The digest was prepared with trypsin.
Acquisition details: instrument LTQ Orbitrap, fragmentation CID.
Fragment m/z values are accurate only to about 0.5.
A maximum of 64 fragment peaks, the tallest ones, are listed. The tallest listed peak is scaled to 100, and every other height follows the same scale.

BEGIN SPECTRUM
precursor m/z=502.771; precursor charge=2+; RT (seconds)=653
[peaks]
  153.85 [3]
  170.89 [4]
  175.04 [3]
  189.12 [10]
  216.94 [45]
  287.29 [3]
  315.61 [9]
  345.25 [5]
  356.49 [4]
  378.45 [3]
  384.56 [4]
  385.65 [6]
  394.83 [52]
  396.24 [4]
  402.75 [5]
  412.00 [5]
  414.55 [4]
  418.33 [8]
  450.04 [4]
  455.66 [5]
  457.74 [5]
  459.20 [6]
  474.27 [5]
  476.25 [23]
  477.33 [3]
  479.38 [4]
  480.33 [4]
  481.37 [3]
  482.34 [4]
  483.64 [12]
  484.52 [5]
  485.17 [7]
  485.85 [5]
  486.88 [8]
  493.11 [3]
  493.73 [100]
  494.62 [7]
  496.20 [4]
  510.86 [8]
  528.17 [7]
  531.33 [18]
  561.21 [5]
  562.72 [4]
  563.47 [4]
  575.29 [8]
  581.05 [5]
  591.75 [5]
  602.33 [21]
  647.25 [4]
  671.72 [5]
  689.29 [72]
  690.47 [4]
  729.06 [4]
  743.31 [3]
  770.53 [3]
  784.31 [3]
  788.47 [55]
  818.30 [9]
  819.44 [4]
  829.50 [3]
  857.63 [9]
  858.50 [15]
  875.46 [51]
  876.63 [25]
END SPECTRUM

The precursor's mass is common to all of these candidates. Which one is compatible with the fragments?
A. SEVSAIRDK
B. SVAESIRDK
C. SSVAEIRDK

A, which is SEVSAIRDK. b and y ions matched: 13 for A, 7 for B and 8 for C.

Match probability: 99%
Ion assignments: 189.12 a2, 216.94 b2, 394.83 y7²⁺, 418.33 y3, 474.27 b5, 493.73 precursor-H2O²⁺, 531.33 y4, 602.33 y5, 689.29 y6, 690.47 y6 13C, 743.31 b7, 770.53 y7-H2O, 788.47 y7, 858.50 b8